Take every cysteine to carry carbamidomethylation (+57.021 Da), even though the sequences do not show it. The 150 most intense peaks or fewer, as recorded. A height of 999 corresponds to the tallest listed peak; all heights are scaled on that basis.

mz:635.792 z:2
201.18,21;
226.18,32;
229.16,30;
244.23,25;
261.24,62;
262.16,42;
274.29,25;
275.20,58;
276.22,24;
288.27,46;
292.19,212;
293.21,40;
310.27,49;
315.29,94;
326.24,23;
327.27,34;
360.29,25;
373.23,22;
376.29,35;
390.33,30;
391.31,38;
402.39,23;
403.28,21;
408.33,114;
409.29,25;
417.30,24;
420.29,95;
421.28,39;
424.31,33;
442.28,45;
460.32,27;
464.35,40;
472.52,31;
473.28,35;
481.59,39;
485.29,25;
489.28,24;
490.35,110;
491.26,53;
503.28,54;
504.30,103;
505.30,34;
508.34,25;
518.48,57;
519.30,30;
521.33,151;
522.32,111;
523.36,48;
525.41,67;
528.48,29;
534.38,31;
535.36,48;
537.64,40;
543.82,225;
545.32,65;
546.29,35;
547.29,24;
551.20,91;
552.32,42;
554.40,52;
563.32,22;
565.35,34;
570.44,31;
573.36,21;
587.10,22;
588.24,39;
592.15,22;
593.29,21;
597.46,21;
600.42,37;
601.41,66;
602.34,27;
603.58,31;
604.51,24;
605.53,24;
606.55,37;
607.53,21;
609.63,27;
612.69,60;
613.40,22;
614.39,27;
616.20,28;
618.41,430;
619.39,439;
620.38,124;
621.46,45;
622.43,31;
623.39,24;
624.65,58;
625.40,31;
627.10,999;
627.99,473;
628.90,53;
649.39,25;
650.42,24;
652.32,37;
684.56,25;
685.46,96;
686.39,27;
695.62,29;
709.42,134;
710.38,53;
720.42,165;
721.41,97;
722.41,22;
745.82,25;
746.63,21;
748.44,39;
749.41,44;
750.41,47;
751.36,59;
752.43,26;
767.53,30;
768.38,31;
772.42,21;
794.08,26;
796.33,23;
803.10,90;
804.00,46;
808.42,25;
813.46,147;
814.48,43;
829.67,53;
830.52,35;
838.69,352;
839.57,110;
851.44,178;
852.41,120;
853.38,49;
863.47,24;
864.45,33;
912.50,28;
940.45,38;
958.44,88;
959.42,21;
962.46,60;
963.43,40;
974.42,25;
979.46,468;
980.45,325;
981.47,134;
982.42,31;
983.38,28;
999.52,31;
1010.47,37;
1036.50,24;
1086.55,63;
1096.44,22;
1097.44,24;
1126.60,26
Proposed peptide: YQQMTDSEIR
Certainty: very high
Alternative assignments: none found
Modifications: none
Theoretical neutral mass: 1269.5660 Da
Intensity explained: 36%
Observed mass: 1269.569 Da
Residues the ladder does not order: Y1-Q2
Peak labels: {"275.20": "b2-NH3+", "288.27": "y2+", "292.19": "b2+", "417.30": "y3+", "420.29": "b3+", "490.35": "y8++", "504.30": "y4+", "505.30": "y4+ isotope", "551.20": "b4+", "552.32": "b4+ isotope", "619.39": "y5+", "620.38": "y5+ isotope", "627.10": "precursor-H2O++", "652.32": "b5+", "720.42": "y6+", "721.41": "y6+ isotope", "851.44": "y7+", "852.41": "y7+ isotope", "979.46": "y8+", "980.45": "y8+ isotope", "1096.44": "b9+"}

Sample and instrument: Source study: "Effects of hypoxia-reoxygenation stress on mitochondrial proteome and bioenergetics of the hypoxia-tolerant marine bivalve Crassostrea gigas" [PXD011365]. Organism of origin: Magallana gigas. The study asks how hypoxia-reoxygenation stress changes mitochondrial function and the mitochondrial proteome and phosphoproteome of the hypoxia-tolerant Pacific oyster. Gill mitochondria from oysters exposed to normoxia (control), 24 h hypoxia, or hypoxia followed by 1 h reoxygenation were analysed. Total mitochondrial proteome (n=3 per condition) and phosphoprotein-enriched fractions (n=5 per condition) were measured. Sample conditions: material: gill mitochondria; extract: phosphoprotein-enriched mitochondrial proteins. Digestion was done with trypsin. Peptide fragmentation: CID. Fragment tolerance: 0.5 m/z.